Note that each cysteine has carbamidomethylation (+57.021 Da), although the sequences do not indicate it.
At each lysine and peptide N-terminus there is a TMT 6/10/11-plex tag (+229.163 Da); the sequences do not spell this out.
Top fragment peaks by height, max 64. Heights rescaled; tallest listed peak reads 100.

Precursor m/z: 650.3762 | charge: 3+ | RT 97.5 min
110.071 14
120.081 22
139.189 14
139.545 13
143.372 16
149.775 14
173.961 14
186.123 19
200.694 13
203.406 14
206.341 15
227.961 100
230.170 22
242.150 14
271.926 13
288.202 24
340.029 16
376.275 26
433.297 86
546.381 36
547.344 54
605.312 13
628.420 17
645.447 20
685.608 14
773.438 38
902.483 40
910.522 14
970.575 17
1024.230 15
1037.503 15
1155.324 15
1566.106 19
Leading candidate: VFAPEEISAMVLGK
Match confidence: 99%
Molecular formula: C84[13C]8H151N17[15N]2O24S; Precursor neutral mass: 1948.107 Da; Stretches of unproven order: V1-A3, P4-E5, I7-M10
Peak identities: 120.081 [immonium F] | 230.170 [cleaved tag] | 376.275 [y1] | 433.297 [y2] | 546.381 [y3] | 547.344 [b3] | 628.420 [y4-NH3] | 645.447 [y4] | 773.438 [b5] | 902.483 [b6]

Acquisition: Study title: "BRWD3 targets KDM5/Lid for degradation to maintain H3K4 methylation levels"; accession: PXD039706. Sampled organism(s): Drosophila melanogaster. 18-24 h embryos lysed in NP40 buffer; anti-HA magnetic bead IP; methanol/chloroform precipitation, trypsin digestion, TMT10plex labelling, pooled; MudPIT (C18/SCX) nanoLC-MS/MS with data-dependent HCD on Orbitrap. Sample details: material: embryos; time: 18-24 h after egg laying; extract: anti-HA immunoprecipitation; mixed conditions: BRWD3-HA IP and Oregon-R control IP, 3 replicates each. Digest: trypsin. The fragmentation method was HCD, and the measurements were made on Orbitrap Fusion.